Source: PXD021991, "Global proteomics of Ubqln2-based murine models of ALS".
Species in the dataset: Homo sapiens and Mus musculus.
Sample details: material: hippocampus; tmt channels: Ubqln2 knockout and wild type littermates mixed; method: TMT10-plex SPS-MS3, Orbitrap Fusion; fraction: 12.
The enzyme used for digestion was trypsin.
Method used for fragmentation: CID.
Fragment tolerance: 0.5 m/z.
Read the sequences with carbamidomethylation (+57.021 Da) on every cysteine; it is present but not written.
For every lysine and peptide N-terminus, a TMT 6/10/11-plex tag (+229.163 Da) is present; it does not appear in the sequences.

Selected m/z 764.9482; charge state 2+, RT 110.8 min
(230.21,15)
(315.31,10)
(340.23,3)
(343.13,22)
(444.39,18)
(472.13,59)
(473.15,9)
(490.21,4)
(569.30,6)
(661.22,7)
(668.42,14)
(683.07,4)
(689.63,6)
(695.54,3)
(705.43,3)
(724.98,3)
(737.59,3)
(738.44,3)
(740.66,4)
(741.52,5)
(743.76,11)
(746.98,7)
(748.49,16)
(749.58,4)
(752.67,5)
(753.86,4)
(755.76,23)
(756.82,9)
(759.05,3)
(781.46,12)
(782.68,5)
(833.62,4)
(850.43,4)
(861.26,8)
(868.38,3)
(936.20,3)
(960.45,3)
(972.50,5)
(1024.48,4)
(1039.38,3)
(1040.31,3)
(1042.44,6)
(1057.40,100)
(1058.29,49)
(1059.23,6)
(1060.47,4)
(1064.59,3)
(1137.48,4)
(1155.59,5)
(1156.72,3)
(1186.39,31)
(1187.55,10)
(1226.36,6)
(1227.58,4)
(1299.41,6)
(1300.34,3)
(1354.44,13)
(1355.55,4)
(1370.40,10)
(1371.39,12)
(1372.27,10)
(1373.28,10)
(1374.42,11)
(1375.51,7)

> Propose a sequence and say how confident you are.
LEPVLSSSLAQR (prob. 0.99)

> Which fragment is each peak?
  1057.40 y10
  472.13 b2
  1058.29 y10 M+1
  1186.39 y11
  755.76 p-H2O(2+)
  343.13 b1
  444.39 a2
  748.49 y7
  668.42 b4
  1354.44 b11
  781.46 b5
  1187.55 y11 M+1
  315.31 a1
  473.15 b2 M+1
  861.26 y8
  661.22 y6
  569.30 b3
  1042.44 b8
  1155.59 b9
  850.43 b6-H2O
  749.58 y7 M+1
  1355.55 b11 M+1
  1024.48 b8-H2O
  1137.48 b9-H2O
  1039.38 y10-H2O
  1156.72 b9 M+1
  868.38 b6
  960.45 y9

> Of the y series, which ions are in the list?
y6, y7, y8, y9, y10 and y11.

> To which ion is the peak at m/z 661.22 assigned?
Assignment for m/z 661.22: y6, i.e. the last 6 residues (SSLAQR), charge 1+.

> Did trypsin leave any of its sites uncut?
No site was missed.

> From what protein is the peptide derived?
Ribosomal protein S6 kinase alpha-2 (Rps6ka2, Q9WUT3, Mus musculus), residues 711 to 722; the same sequence is also encoded elsewhere (other genes: 2).